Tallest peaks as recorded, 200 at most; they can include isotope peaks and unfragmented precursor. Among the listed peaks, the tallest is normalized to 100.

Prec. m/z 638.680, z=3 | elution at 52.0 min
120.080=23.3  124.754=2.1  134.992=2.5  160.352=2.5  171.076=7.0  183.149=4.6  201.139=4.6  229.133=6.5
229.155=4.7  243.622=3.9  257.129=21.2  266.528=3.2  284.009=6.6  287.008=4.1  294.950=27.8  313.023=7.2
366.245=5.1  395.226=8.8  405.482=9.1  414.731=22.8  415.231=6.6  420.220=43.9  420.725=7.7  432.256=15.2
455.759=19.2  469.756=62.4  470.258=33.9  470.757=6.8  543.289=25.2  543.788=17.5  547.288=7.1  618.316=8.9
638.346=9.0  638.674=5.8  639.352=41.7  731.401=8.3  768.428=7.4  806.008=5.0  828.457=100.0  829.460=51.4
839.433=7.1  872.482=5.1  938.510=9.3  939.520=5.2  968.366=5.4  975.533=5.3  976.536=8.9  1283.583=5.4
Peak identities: 120.080 [F immonium]; 414.731 [y8(2+)]; 415.231 [y8(2+) isotope]; 432.256 [y4]; 547.288 [y5]; 618.316 [y6]; 638.674 [parent(3+)]; 731.401 [y7]; 828.457 [y8]; 829.460 [y8 isotope]; 975.533 [y9]
Putative IDs:
1. [Acetyl]-ERPTSLNVFPLADGTVR, highly likely, 90%
PTMs: acetylation on the N-terminus
Theoretical neutral mass: 1913.0007 Da
Matched intensity: 36%
Bond coverage: 6 of 16
Protein: C-Jun-amino-terminal kinase-interacting protein 3 (MAPK8IP3, Q9UPT6)
Observed mass: 1913.018 Da
Order taken from the database: E1-V8, G14-R17

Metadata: The sample was prepared from Homo sapiens. Cleaved with trypsin. Fragmentation | HCD.